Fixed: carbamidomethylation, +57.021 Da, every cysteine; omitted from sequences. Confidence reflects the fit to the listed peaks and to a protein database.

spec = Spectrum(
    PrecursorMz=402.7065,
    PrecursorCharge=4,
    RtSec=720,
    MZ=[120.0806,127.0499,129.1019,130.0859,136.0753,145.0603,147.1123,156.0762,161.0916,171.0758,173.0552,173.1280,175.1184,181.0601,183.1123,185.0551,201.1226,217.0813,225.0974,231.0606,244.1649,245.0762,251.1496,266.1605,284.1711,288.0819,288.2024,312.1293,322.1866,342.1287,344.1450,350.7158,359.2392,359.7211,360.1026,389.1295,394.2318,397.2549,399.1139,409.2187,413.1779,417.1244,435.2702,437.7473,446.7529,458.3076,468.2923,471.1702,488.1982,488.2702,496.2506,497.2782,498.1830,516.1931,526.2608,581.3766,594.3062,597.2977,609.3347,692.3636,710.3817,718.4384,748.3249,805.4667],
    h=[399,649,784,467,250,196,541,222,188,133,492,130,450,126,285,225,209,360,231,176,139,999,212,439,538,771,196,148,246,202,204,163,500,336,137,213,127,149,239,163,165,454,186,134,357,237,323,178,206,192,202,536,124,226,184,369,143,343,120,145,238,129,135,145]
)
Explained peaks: {"y1 +K": 147.1123, "y2 +H": 284.1711, "y3 +I": 397.2549, "y4 +A": 468.2923, "y5 +L": 581.3766, "y6 +H": 718.4384, "y6^2+": 359.7211, "y7 +S": 805.4667, "y8^2+ +S": 446.7529, "y9^2+ +T": 497.2782, "b2 +GD": 173.0552, "b3 +D": 288.0819, "b4 +E": 417.1244, "b5 +V": 516.1931, "y1-H2O": 129.1019, "y1-NH3": 130.0859, "y2-H2O": 266.1605, "y7-H2O^2+": 394.2318, "y8-H2O^2+": 437.7473, "y9-H2O^2+": 488.2702, "b4-H2O": 399.1139, "b5-H2O": 498.1830, "a2": 145.0603, "a4": 389.1295, "a5": 488.1982, "int SSH": 312.1293, "int HLA": 322.1866, "int DEV": 344.1450, "int DDE": 360.1026, "int SHLA": 409.2187, "int TSSH": 413.1779, "int HLAI": 435.2702}
Peptide call: GDDEVVTSSHLAIHK
Est. probability: 0.99
Other contenders: n/a
Elemental formula: C68H110N20O25
Calculated monoisotopic mass: 1606.7951 Da
Precursor mass error: +1.1 ppm
Explained intensity: 54%
Bond coverage: 13 of 14
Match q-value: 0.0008
Organism: Mus musculus
Precursor neutral mass: 1606.797 Da

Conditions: organism=Mus musculus. Sample conditions: treatment: anti-MCCA antibody pull-down. The proteins underwent trypsin digestion. Fragment spectra were generated by HCD and measured on Q Exactive.